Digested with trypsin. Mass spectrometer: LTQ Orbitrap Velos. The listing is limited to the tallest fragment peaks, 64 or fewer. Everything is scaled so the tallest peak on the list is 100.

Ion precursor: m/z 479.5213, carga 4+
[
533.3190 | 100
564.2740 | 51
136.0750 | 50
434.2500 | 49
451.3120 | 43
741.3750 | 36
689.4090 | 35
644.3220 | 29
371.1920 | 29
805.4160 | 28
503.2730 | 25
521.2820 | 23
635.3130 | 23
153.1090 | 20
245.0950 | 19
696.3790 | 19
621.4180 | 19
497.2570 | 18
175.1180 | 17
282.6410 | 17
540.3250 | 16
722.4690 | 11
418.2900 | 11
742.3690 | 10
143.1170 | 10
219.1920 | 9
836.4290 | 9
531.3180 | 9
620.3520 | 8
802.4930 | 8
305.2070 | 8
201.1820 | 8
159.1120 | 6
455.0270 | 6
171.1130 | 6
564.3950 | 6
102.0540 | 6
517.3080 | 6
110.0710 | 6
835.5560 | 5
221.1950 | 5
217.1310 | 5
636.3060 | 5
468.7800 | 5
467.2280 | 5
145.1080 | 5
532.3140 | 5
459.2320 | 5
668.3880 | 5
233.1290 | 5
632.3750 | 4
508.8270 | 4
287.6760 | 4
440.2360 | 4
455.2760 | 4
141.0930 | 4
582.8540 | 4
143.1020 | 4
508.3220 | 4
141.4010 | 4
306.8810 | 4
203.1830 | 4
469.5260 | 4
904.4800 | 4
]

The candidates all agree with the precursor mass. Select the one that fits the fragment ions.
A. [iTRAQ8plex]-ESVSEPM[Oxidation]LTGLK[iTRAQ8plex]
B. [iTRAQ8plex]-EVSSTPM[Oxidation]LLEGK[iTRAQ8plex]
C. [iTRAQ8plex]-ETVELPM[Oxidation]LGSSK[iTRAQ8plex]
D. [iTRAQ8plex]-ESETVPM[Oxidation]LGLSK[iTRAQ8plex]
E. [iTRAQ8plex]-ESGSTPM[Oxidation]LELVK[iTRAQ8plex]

A: [iTRAQ8plex]-ESVSEPM[Oxidation]LTGLK[iTRAQ8plex].

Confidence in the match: very high, 99%
Ions assigned: b1 (434.2500), y1 (451.3120), b2-H2O (503.2730), b2 (521.2820), y3 (621.4180), y7(2+) (540.3250), y4 (722.4690), b5 (836.4290), y7-H2O(2+) (531.3180), b3 (620.3520), y2 (564.3950), immonium E (102.0540), y5 (835.5560), y7-CH4SO(2+)+i (508.8270), y7-CH4SO(2+) (508.3220)